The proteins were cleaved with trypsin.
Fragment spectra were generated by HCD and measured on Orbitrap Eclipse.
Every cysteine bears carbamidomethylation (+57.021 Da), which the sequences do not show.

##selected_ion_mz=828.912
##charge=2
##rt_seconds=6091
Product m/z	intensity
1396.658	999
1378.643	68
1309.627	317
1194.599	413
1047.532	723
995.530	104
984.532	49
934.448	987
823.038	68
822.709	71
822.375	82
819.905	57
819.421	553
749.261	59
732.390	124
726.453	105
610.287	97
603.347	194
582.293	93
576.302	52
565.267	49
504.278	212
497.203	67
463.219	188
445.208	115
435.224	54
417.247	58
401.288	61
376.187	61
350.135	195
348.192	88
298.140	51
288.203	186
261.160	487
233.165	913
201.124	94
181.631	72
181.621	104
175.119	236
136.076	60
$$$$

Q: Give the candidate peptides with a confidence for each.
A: FLSDFLDSEVSELR
Assignment confidence: 0.99

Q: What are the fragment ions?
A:
- y1, 175.12
- int(LS), 201.12
- a2, 233.17
- b2, 261.16
- y2, 288.20
- b3, 348.19
- int(SDF), 350.14
- int(DFL), 376.19
- y3, 417.25
- a4, 435.22
- b4-H2O, 445.21
- b4, 463.22
- y4, 504.28
- a5, 582.29
- y5, 603.35
- b5, 610.29
- y6, 732.39
- y7, 819.42
- precursor-H2O^2+, 819.91
- y8, 934.45
- y9, 1047.53
- y10, 1194.60
- y11, 1309.63
- y12-H2O, 1378.64
- y12, 1396.66

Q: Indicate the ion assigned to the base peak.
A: m/z 1396.658, ion y12, the last 12 residues (SDFLDSEVSELR), charge 1+.

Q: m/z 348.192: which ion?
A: What appears at m/z 348.192 is b3, namely the first 3 residues (FLS), charge 1+.

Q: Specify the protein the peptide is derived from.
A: Condensin complex subunit 3 isoform X1 (Ncapg, A0A9J7EZH4), residues 692 to 705 (not unique: other genes encoding it, 2).